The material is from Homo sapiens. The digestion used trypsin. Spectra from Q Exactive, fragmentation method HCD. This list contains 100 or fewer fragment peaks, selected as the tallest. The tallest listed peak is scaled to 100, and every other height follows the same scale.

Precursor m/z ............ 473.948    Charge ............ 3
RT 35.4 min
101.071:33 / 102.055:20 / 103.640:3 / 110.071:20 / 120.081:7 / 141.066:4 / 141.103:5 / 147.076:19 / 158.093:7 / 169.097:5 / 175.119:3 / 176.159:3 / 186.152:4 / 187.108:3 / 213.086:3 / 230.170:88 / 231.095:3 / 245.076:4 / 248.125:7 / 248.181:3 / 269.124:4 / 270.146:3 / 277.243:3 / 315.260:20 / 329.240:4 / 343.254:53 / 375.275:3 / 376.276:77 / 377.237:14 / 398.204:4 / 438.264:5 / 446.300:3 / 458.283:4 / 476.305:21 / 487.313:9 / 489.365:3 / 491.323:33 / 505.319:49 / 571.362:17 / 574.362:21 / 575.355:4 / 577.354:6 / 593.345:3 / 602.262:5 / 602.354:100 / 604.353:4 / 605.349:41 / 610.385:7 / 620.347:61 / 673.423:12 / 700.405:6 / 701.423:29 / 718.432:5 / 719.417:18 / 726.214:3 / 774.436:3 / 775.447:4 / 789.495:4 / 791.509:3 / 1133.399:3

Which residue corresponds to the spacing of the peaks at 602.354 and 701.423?
Here the gap is 99.069, a match for valine (V) with its residue mass of 99.068.

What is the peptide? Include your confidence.
[+229.1629]-IMQVVDEK[+229.1629] - 99%

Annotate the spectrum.
376.276: y1 +K[+229.1629]; 505.319: y2 +E; 620.347: y3 +D; 719.417: y4 +V; 343.254: b1 +[+229.1629]-I; 602.354: b3 +MQ; 701.423: b4 +V; 487.313: y2-H2O; 315.260: a1; 446.300: a2; 574.362: a3; 673.423: a4; 245.076: int. DE; 101.071: imm Q; 102.055: imm E; 230.170: tag ion